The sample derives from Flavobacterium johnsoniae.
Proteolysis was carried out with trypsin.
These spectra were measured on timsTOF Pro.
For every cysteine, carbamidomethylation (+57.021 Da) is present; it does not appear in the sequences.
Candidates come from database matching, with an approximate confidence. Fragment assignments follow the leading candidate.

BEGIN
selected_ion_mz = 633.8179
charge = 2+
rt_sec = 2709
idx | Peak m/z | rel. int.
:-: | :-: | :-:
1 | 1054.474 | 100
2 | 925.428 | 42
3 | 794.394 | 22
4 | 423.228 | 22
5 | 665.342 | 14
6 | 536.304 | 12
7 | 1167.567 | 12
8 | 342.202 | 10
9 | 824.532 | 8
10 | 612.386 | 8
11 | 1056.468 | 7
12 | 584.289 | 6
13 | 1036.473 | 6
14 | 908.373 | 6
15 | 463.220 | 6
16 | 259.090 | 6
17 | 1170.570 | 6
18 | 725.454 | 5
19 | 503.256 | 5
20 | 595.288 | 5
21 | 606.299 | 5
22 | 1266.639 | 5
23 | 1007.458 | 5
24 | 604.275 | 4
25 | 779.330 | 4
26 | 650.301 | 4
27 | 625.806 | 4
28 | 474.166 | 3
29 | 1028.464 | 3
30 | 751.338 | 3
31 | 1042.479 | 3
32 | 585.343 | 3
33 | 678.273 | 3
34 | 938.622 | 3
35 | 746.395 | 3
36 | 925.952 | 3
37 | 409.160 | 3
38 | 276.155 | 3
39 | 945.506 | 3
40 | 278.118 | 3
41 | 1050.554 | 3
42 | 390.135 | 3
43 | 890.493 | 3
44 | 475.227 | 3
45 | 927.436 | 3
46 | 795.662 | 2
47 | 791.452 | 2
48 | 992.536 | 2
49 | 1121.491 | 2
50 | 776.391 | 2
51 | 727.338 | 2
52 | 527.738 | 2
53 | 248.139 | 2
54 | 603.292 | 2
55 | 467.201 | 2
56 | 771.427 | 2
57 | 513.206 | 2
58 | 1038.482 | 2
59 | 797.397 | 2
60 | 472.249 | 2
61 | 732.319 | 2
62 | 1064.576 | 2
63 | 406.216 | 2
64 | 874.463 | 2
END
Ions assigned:
y2 +EK: 276.155
y3 +F: 423.228
y4 +L: 536.304
y5 +E: 665.342
y6 +E: 794.394
y7 +M: 925.428
y7++: 463.220
y8 +E: 1054.474
y8++: 527.738
y9 +L: 1167.567
y9++: 584.289
b3 +VLE: 342.202
y6-H2O: 776.391
y8-H2O: 1036.473
int(EE): 259.090
int(EME): 390.135
First choice: VLEMEELFEK (near certain, 99%)
Modifications: none | Molecular formula: C57H91N11O19S | Backbone bonds with an ion: 8 of 9